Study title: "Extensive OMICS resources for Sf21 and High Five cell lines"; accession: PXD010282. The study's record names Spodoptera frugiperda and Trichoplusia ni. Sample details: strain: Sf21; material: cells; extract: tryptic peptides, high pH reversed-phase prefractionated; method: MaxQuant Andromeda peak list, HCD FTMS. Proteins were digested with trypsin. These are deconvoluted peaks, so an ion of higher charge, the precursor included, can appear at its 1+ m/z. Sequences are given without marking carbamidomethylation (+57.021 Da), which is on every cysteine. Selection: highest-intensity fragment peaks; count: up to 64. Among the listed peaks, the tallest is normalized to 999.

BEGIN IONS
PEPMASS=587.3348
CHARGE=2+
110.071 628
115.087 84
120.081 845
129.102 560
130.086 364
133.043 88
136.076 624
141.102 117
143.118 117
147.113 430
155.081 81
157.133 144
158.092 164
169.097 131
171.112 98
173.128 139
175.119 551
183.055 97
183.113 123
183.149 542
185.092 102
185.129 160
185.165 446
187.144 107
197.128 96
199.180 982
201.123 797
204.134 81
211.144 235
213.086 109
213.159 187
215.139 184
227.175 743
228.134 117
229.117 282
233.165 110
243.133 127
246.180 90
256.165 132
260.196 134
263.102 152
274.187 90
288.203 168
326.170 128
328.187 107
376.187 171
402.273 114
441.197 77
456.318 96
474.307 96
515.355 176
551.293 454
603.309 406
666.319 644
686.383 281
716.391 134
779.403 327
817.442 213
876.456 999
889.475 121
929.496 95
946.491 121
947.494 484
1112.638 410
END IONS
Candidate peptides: {"LLAPIDTFGAR": 0.99}
PTMs: none
Chemical formula: C54H88N14O15
Precursor error: -0.3 ppm
Backbone bonds with an ion: 6 of 10
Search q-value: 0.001
Precursor neutral mass: 1172.655 Da
Order not fixed by the main ion series: T7-A10
Identified fragments:
y1: 175.119
y5: 551.293
y6: 666.319
y7: 779.403
y8: 876.456
y9: 947.494
b2: 227.175
y1-NH3: 158.092
a2: 199.180
int PID: 326.170
imm F: 120.081